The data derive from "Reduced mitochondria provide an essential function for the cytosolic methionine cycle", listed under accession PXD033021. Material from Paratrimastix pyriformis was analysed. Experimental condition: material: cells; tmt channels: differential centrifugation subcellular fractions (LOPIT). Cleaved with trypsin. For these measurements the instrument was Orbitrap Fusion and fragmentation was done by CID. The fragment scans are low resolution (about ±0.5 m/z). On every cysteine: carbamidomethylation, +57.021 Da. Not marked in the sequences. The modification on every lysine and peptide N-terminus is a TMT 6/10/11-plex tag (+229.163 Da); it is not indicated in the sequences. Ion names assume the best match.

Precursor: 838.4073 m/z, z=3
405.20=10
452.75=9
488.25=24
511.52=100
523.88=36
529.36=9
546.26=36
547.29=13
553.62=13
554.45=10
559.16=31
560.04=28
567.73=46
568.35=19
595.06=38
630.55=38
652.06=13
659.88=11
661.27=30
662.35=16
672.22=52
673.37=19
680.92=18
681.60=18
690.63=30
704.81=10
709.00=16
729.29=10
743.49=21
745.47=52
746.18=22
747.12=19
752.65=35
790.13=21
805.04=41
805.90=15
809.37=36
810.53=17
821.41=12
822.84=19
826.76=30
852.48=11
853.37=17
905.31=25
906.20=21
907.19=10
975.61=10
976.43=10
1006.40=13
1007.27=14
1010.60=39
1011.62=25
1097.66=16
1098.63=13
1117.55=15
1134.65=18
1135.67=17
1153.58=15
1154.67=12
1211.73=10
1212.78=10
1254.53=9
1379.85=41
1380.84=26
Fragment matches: none
Candidate peptides: no peptide assigned
Measured neutral mass: 2512.200 Da